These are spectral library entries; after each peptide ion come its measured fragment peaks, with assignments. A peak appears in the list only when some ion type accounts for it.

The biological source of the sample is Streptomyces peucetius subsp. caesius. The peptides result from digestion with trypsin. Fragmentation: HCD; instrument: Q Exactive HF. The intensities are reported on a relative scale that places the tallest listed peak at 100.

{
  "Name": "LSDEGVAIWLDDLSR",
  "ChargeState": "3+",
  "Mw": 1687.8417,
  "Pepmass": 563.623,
  "msms": {"157.134": [7, "internal AI-CO"], "158.093": [5, "y1-NH3"], "159.092": [100, "imm(W)"], "173.128": [7, "a2"], "175.119": [23, "y1"], "185.129": [4, "internal AI"], "187.071": [5, "internal EG"], "201.124": [12, "b2"], "228.135": [4, "internal GVA"], "229.118": [6, "internal LD"], "245.077": [5, "internal DE"], "245.125": [7, "y2-NH3"], "262.151": [10, "y2"], "272.175": [12, "internal IW-CO"], "298.139": [4, "b3-H2O"], "300.169": [5, "internal IW"], "302.098": [8, "internal DEG"], "316.151": [5, "b3"], "344.145": [7, "internal LDD"], "357.178": [5, "internal EGVA"], "375.236": [38, "y3"], "389.131": [7, "internal SDEG"], "490.262": [42, "y4"], "502.219": [4, "b5"], "588.264": [5, "y5-NH3"], "601.282": [5, "b6"], "605.289": [80, "y5"], "644.328": [4, "a7"], "654.306": [7, "b7-H2O"], "672.319": [9, "b7"], "718.374": [59, "y6"], "767.390": [4, "b8-H2O"], "904.453": [38, "y7"], "1017.535": [5, "y8"], "1088.564": [7, "y9"]}
}
Probability correct: 99%

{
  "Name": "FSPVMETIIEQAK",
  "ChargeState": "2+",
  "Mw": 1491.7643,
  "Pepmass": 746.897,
  "msms": {"120.081": [59, "imm(F)"], "129.103": [38, "y1-H2O"], "130.087": [15, "y1-NH3"], "147.113": [26, "y1"], "201.122": [18, "y2-NH3"], "207.113": [30, "a2"], "218.150": [13, "y2"], "235.108": [15, "b2"], "284.162": [11, "internal SPV"], "314.150": [14, "b3-H2O"], "329.183": [11, "y3-NH3"], "346.208": [11, "y3"], "371.192": [11, "internal IEQ"], "475.253": [28, "y4"], "558.261": [9, "internal PVMET"], "588.336": [39, "y5"], "629.838": [16, "y11++"], "671.344": [10, "internal PVMETI"], "701.415": [16, "y6"], "802.467": [40, "y7"], "931.510": [39, "y8"], "1062.551": [100, "y9"], "1161.623": [23, "y10"], "1258.677": [17, "y11"]}
}
Probability correct: 90%

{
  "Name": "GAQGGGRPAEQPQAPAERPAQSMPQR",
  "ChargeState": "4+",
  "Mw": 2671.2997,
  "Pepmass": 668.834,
  "msms": {"226.119": [37, "internal QP"], "229.129": [6, "a3"], "257.126": [8, "b3"], "297.156": [16, "internal PQA"], "328.173": [8, "internal GGGR"], "383.201": [12, "y3-NH3"], "400.231": [10, "y3"], "426.199": [6, "internal PAEQ"], "432.209": [9, "b10-H2O++"], "456.566": [14, "y12+++"], "535.784": [8, "y9++"], "584.291": [8, "b7"], "600.304": [9, "y10++"], "618.303": [8, "y5"], "635.828": [11, "y11++"], "651.315": [12, "internal PAEQPQ"], "675.837": [8, "y12-NH3++"], "676.340": [9, "y12-NH3++ iso1"], "684.347": [100, "y12++"], "719.867": [51, "y13++"], "783.892": [22, "y14++"], "787.066": [13, "y22+++"], "806.071": [78, "y23+++"], "832.422": [55, "y15++"], "864.396": [21, "b10-NH3"], "881.421": [28, "b10"], "914.456": [29, "y8"], "981.487": [9, "a11"], "992.459": [7, "b11-NH3"], "1009.479": [36, "b11"], "1045.001": [7, "y19++"], "1305.631": [7, "b14"]}
}
Probability correct: 99%